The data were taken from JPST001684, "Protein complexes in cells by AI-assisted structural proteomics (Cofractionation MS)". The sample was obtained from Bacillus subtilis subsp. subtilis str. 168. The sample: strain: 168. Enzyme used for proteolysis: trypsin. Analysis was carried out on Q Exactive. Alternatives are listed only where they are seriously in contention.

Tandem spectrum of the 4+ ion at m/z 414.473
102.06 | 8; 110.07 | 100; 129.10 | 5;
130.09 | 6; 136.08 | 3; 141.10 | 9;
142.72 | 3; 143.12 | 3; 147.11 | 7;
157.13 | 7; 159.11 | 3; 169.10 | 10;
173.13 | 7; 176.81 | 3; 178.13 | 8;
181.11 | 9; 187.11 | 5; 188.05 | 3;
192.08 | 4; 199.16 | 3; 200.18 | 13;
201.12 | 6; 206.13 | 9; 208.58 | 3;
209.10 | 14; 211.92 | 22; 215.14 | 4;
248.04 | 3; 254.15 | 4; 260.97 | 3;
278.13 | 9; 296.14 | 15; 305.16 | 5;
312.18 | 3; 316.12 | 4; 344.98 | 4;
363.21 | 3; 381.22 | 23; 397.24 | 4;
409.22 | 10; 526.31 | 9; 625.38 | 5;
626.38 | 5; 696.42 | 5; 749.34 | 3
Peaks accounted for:
y2 +HR	312.18
y4 +TI	526.31
y5 +V	625.38
y6 +A	696.42
y7^2 +P	397.24
b5^2	296.14
b7 +TG	749.34
Imm-E	102.06
Imm-H	110.07
Proposed peptide: RMSESTGLPAVTIHR [99%]
Mods: none; Molecular formula: C69H119N23O22S; Intensity explained: 39%; Species: Bacillus subtilis; Order not fixed by the main ion series: R1-S5, T6-G7, T12-I13, H14-R15